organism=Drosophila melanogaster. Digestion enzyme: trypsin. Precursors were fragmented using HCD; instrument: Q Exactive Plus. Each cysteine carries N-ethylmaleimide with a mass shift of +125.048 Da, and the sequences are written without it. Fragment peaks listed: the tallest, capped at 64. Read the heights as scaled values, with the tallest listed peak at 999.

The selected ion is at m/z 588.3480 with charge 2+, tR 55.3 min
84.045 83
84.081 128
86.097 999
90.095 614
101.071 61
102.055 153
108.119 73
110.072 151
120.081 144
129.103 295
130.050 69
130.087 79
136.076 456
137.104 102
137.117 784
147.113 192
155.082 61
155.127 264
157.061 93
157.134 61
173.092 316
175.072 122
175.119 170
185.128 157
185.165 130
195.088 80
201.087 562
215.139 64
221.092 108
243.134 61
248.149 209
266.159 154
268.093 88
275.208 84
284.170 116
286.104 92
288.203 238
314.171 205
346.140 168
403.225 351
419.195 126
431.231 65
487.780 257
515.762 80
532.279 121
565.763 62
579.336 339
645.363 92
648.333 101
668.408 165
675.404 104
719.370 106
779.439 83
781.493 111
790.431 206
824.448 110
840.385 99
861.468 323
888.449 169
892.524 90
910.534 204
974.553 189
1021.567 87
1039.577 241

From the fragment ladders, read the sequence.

Precursor m/z = 588.3480, charge = 2+, neutral mass = 1174.681 Da.

The y series goes from the C-terminus, and its starting value is water plus a proton (19.018):
y1 155.127: +136.109 = K(+8.01)
y2 284.170: +129.043 = E
y(n) 668.408: +384.238 = a gap, left open
y(n) 781.493: +113.085 = L/I
y(n) 910.534: +129.041 = E
y(n) 1039.577: +129.043 = E
Step from the final y ion to the whole peptide (MH+): 136.11 = K(+8.01)

We read the b series from the N-terminus, starting from a proton (1.007):
b2 266.159: +265.152 = a gap consistent with H + K
b(n) 779.439: +513.280 = a gap, left open
b(n) 892.524: +113.085 = L/I
b(n) 1021.567: +129.043 = E
Remaining mass between the last b ion and MH+ - H2O: 136.11 = K(+8.01)

From b 779.439, y 668.408 and the neutral mass: 271.15 = a gap, left open

Sequence with mass gaps: K[+8.0142]EEL[271.15 Da]LEK[+8.0142]. Mass does not tell L from I, so L stands for either.

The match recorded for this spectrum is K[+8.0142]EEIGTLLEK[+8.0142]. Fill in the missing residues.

GTL weighs 271.153, for the gap of 271.15.
The peptide's calculated mass is 1174.678 Da.

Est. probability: 99%
Ions assigned: {"imm E-H2O": 84.045, "imm L/I": 86.097, "imm E": 102.055, "y1-H2O": 137.117, "y1": 155.127, "b2-H2O": 248.149, "b2": 266.159, "y2": 284.170, "precursor-H2O++": 579.336, "y6": 668.408, "b7": 779.439, "y7": 781.493, "b8": 892.524, "y8": 910.534, "b9": 1021.567, "y9": 1039.577}